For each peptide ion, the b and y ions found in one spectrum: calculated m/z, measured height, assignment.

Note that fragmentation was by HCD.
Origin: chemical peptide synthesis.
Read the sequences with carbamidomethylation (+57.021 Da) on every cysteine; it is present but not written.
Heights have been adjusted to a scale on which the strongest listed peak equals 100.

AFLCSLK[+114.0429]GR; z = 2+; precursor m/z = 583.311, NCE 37
(834.425 100) <y6>
(674.394 66) <y5>
(947.509 58) <y7>
(219.113 46) <b2>
(175.119 24) <y1>
(587.362 17) <y4>
(232.140 15) <y2>
(474.278 14) <y3>
(332.197 6) <b3>
(417.716 5) <y6²⁺>
(294.185 4) <y4²⁺>

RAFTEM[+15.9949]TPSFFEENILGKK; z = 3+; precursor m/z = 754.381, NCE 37
(605.304 100) <b5>
(853.387 48) <b7>
(445.313 44) <y4>
(752.340 40) <b6>
(332.229 39) <y3>
(1077.594 38) <y9>
(930.525 35) <y8>
(801.483 30) <y7>
(476.262 24) <b4>
(672.440 19) <y6>
(375.214 18) <b3>
(147.113 16) <y1>
(1224.662 16) <y10>
(1037.472 15) <b9>
(558.397 13) <y5>
(1184.541 13) <b10>
(1311.694 13) <y11>
(1408.747 13) <y12>
(275.208 11) <y2>
(427.197 9) <b7²⁺>
(704.877 7) <y12²⁺>
(376.673 5) <b6²⁺>
(539.301 5) <y9²⁺>
(852.372 4) <b14²⁺>
(612.835 3) <y10²⁺>
(656.351 3) <y11²⁺>
(965.456 3) <b16²⁺>
(303.156 2) <b5²⁺>
(519.240 2) <b9²⁺>

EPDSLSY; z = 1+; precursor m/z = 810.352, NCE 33
(269.113 100) <y2>
(429.162 100) <b4>
(542.246 67) <b5>
(182.081 42) <y1>
(681.309 33) <y6>
(227.103 17) <b2>
(342.130 17) <b3>
(629.278 17) <b6>

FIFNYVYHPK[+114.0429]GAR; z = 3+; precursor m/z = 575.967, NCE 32
(642.368 100) <y5>
(733.370 67) <y11²⁺>
(942.490 64) <y7>
(779.427 43) <y6>
(261.160 29) <b2>
(602.815 26) <y9²⁺>
(659.836 26) <y10²⁺>
(1041.559 23) <y8>
(390.217 19) <y6²⁺>
(521.283 15) <y8²⁺>
(471.749 11) <y7²⁺>
(175.119 10) <y1>
(1204.622 8) <y9>
(321.688 6) <y5²⁺>
(303.178 5) <y3>
(545.315 5) <y4>
(789.912 4) <y12²⁺>
(776.391 3) <b12²⁺>

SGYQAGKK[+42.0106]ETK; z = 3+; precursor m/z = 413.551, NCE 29
(576.306 100) <y10²⁺>
(803.462 75) <y7>
(547.796 57) <y9²⁺>
(732.425 44) <y6>
(402.235 42) <y7²⁺>
(248.160 35) <y2>
(466.264 32) <y8²⁺>
(145.061 31) <b2>
(147.113 27) <y1>
(547.309 23) <y4>
(366.716 16) <y6²⁺>
(931.521 11) <y8>
(675.404 8) <y5>
(377.203 6) <y3>
(308.124 2) <b3>
(338.205 1) <y5²⁺>
(436.183 1) <b4>

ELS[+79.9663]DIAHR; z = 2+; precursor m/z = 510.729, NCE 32
(383.215 100) <y3>
(496.299 42) <y4>
(312.178 41) <y2>
(175.119 34) <y1>
(611.326 14) <y5>
(248.653 9) <y4²⁺>
(778.324 8) <y6>
(243.134 5) <b2>
(306.167 2) <y5²⁺>
(389.666 2) <y6²⁺>
(525.159 1) <b4>

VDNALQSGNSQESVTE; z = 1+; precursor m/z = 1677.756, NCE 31
(400.183 100) <b4>
(641.325 70) <b6>
(513.267 69) <b5>
(728.357 62) <b7>
(899.422 56) <b9>
(986.454 49) <b10>
(1243.555 42) <b12>
(329.146 39) <b3>
(1165.497 31) <y11>
(249.108 21) <y2>

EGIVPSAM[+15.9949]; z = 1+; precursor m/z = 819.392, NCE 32
(421.175 100) <y4>
(237.090 22) <y2>
(300.155 16) <b3>
(166.053 11) <y1>
(324.122 10) <y3>
(187.071 6) <b2>
(520.244 6) <y5>
(654.346 3) <b7>
(399.224 1) <b4>

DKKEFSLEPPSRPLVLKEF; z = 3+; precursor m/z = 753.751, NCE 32
(641.880 100) <y11²⁺>
(862.473 79) <b15²⁺>
(919.015 79) <b16²⁺>
(977.494 59) <b8>
(1282.752 53) <y11>
(166.086 44) <y1>
(423.224 41) <y3>
(244.129 38) <b2>
(501.267 35) <b4>
(735.367 32) <b6>
(1008.562 29) <y17²⁺>
(879.993 24) <y15²⁺>
(944.514 24) <y16²⁺>
(372.224 21) <b3>
(848.451 21) <b7>
(983.062 21) <b17²⁺>
(648.335 18) <b5>
(806.459 18) <y14²⁺>
(295.129 15) <y2>
(536.308 15) <y4>
(812.938 12) <b14²⁺>
(1185.699 12) <y10>
(707.870 9) <b12²⁺>
(1047.583 9) <b18²⁺>
(489.251 6) <b8²⁺>

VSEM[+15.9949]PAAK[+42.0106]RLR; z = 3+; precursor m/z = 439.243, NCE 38
(427.272 100) <y7²⁺>
(608.827 24) <y10²⁺>
(175.119 23) <y1>
(500.790 15) <y8²⁺>
(187.108 8) <b2>
(853.537 8) <y7>
(565.311 7) <y9²⁺>
(288.203 5) <y2>
(378.746 5) <y6²⁺>
(343.227 3) <y5²⁺>
(685.447 3) <y5>
(756.484 3) <y6>